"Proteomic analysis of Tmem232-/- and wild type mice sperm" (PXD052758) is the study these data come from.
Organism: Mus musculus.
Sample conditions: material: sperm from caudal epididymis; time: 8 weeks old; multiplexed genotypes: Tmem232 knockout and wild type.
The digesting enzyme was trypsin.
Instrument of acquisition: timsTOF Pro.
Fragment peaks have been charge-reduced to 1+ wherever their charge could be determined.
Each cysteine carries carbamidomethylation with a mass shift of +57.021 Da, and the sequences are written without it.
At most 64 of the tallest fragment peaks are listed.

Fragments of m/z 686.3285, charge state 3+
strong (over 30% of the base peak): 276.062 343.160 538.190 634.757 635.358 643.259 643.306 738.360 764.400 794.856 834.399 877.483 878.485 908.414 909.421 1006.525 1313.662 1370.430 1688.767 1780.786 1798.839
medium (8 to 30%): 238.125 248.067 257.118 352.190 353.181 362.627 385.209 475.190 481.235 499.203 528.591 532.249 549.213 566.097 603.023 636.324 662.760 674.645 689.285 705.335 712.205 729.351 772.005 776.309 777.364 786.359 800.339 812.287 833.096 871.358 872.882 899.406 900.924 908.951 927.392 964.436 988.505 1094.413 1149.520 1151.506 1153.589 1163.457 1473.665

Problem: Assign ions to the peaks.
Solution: 343.160 -> int QVD | 353.181 -> b3-NH3 | 635.358 -> y5 | 764.400 -> y6 | 794.856 -> y13 2+ | 871.358 -> b8-NH3 | 877.483 -> y7 | 899.406 -> y15-H2O 2+ | 908.414 -> y15 2+ | 1006.525 -> y8 | 1163.457 -> b10-NH3 | 1473.665 -> y12

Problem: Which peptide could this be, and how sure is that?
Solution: IQQVDCSGYELEHLHTK, probability 0.99

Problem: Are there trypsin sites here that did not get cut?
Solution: It has none.

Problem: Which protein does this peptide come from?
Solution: Nuclear pore complex protein Nup98-Nup96 (Nup98, Q6PFD9), residues 1705 to 1721.

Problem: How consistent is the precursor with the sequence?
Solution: A theoretical m/z of 686.3301 puts the error at -2.3 ppm.

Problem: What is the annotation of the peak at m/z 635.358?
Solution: At m/z 635.358: y5, corresponding to the last 5 residues (HLHTK), charge 1+.